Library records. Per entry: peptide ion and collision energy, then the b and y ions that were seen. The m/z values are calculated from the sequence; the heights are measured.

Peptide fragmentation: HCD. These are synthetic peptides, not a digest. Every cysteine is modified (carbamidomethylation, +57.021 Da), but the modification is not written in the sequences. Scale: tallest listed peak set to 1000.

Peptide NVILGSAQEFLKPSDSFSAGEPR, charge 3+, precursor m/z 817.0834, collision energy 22
175.119 <14> <y1> | 214.119 <742> <b2> | 272.172 <66> <y2> | 327.203 <793> <b3> | 440.287 <243> <b4> |
458.236 <20> <y4> | 497.308 <42> <b5> | 575.262 <129> <y11²⁺> | 584.340 <22> <b6> | 616.305 <47> <y6> |
639.310 <147> <y12²⁺> | 650.867 <10> <b12²⁺> | 655.377 <35> <b7> | 695.852 <23> <y13²⁺> | 763.373 <33> <y7> |
769.386 <40> <y14²⁺> | 783.436 <25> <b8> | 833.907 <71> <y15²⁺> | 850.405 <44> <y8> | 897.936 <88> <y16²⁺> |
912.479 <23> <b9> | 933.455 <102> <y17²⁺> | 960.989 <13> <b18²⁺> | 976.971 <174> <y18²⁺> | 1005.482 <1000> <y19²⁺> |
1059.547 <24> <b10> | 1062.024 <829> <y20²⁺> | 1118.566 <781> <y21²⁺> | 1149.517 <122> <y11> | 1172.631 <54> <b11> |
1300.726 <19> <b12>

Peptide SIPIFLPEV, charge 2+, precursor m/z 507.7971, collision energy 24
118.086 <755> <y1> | 201.123 <669> <b2> | 344.182 <884> <y3> | 457.266 <215> <y4> | 671.413 <225> <b6> |
814.471 <1000> <y7>

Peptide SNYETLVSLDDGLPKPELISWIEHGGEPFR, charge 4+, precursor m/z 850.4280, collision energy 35
175.119 <254> <y1> | 202.082 <1000> <b2> | 365.146 <232> <b3> | 400.196 <279> <y7²⁺> | 419.240 <295> <y3> |
464.717 <105> <y8²⁺> | 494.188 <46> <b4> | 521.259 <65> <y9²⁺> | 595.236 <64> <b5> | 605.304 <97> <y5> |
614.299 <90> <y10²⁺> | 657.815 <91> <y11²⁺> | 662.326 <470> <y6> | 721.385 <112> <y19³⁺> | 770.899 <45> <y13²⁺> |
799.385 <350> <y7> | 835.764 <68> <y22³⁺> | 864.775 <226> <y23³⁺> | 865.436 <227> <b16²⁺> | 883.947 <353> <y15²⁺> |
897.797 <92> <y24³⁺> | 928.427 <315> <y8> | 935.492 <62> <y25³⁺> | 996.521 <362> <y17²⁺> | 1041.511 <197> <y9> |
1081.573 <122> <y19²⁺> | 1196.600 <88> <y21²⁺> | 1227.591 <99> <y10> | 1296.658 <189> <y23²⁺> | 1314.623 <198> <y11> |
1346.193 <68> <y24²⁺> | 1427.707 <72> <y12>

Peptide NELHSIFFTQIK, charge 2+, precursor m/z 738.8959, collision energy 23
147.113 <277> <y1> | 244.093 <653> <b2> | 260.197 <213> <y2> | 357.177 <436> <b3> | 388.255 <95> <y3> |
489.303 <215> <y4> | 494.236 <687> <b4> | 494.748 <14> <b8²⁺> | 545.272 <60> <b9²⁺> | 560.811 <915> <y9²⁺> |
581.268 <309> <b5> | 609.301 <111> <b10²⁺> | 617.353 <835> <y10²⁺> | 636.372 <212> <y5> | 665.843 <54> <b11²⁺> |
681.874 <122> <y11²⁺> | 694.352 <256> <b6> | 783.440 <569> <y6> | 841.420 <173> <b7> | 896.524 <305> <y7> |
983.556 <1000> <y8> | 988.489 <152> <b8> | 1089.536 <91> <b9> | 1120.615 <743> <y9> | 1217.595 <188> <b10> |
1233.699 <118> <y10> | 1330.679 <132> <b11>

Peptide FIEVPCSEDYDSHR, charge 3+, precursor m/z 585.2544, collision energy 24
175.119 <10> <y1> | 200.109 <2> <y3²⁺> | 257.622 <1> <y4²⁺> | 261.160 <150> <b2> | 312.178 <5> <y2> |
339.154 <5> <y5²⁺> | 390.202 <106> <b3> | 396.667 <5> <y6²⁺> | 399.210 <22> <y3> | 461.188 <2> <y7²⁺> |
489.271 <25> <b4> | 504.704 <5> <y8²⁺> | 514.237 <17> <y4> | 584.720 <23> <y9²⁺> | 586.324 <4> <b5> |
633.246 <1000> <y10²⁺> | 677.300 <22> <y5> | 682.780 <129> <y11²⁺> | 746.354 <2> <b6> | 747.302 <180> <y12²⁺> |
792.327 <22> <y6> | 803.844 <24> <y13²⁺> | 833.386 <1> <b7> | 921.370 <10> <y7> | 1008.402 <28> <y8> |
1077.456 <2> <b9> | 1168.432 <10> <y9> | 1265.485 <37> <y10> | 1364.554 <1> <y11>

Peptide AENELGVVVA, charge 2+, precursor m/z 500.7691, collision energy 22
189.123 <578> <y2> | 201.087 <48> <b2> | 288.192 <67> <y3> | 557.257 <90> <b5> | 713.346 <426> <b7> |
812.415 <1000> <b8> | 911.483 <68> <b9>

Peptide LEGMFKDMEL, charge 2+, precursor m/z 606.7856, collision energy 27
132.102 <231> <y1> | 243.134 <783> <b2> | 261.145 <18> <y2> | 300.155 <214> <b3> | 392.185 <29> <y3> |
431.196 <34> <b4> | 541.238 <36> <b9²⁺> | 578.264 <32> <b5> | 635.307 <155> <y5> | 782.375 <296> <y6> |
913.416 <73> <y7> | 952.427 <271> <b8> | 970.437 <1000> <y8> | 1081.469 <330> <b9> | 1099.480 <202> <y9>

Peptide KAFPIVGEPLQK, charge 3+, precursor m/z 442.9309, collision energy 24
147.113 <25> <y1> | 200.139 <4> <b2> | 222.634 <15> <b4²⁺> | 243.158 <99> <y4²⁺> | 275.171 <47> <y2> |
279.176 <24> <b5²⁺> | 328.710 <26> <b6²⁺> | 336.190 <12> <y6²⁺> | 347.208 <133> <b3> | 357.221 <23> <b7²⁺> |
385.724 <97> <y7²⁺> | 388.255 <15> <y3> | 421.742 <4> <b8²⁺> | 442.266 <18> <y8²⁺> | 444.261 <397> <b4> |
470.269 <7> <b9²⁺> | 485.308 <456> <y4> | 490.792 <10> <y9²⁺> | 557.345 <1000> <b5> | 614.351 <57> <y5> |
656.413 <107> <b6> | 671.372 <982> <y6> | 713.434 <76> <b7> | 770.441 <419> <y7> | 842.477 <31> <b8> |
883.525 <6> <y8> | 1052.614 <4> <b10>